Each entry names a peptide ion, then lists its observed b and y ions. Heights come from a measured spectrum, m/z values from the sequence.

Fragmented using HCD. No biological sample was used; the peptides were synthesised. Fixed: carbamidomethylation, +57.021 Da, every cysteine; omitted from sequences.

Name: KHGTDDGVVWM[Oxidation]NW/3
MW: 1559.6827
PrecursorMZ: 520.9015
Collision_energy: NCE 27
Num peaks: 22
205.097 62 y1
266.161 11 b2
270.132 6 b5^2+
319.140 49 y2
323.183 2 b3
327.646 15 b6^2+
356.156 18 b7^2+
405.691 85 b8^2+
424.230 3 b4
455.225 51 b9^2+
466.175 15 y3
539.257 12 b5
548.265 55 b10^2+
621.782 82 b11^2+
652.255 13 y4
654.284 13 b6
678.804 36 b12^2+
711.306 60 b7
751.323 6 y5
810.374 100 b8
909.442 65 b9
1095.522 11 b10

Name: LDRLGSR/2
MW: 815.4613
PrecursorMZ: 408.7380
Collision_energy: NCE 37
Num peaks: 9
175.119 100 y1
229.118 14 b2
294.682 51 y5^2+
319.172 24 y3
352.196 14 y6^2+
385.219 12 b3
432.257 87 y4
555.325 4 b5
642.357 5 b6

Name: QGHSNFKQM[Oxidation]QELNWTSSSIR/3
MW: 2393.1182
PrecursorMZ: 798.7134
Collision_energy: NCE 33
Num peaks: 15
175.119 30 y1
186.087 4 b2
323.146 17 b3
375.235 5 y3
462.267 14 y4
524.221 4 b5
537.743 5 b9^2+
549.299 49 y5
650.347 99 y6
671.290 23 b6
836.426 82 y7
950.469 100 y8
1036.497 6 y17^2+
1063.553 57 y9
1192.596 20 y10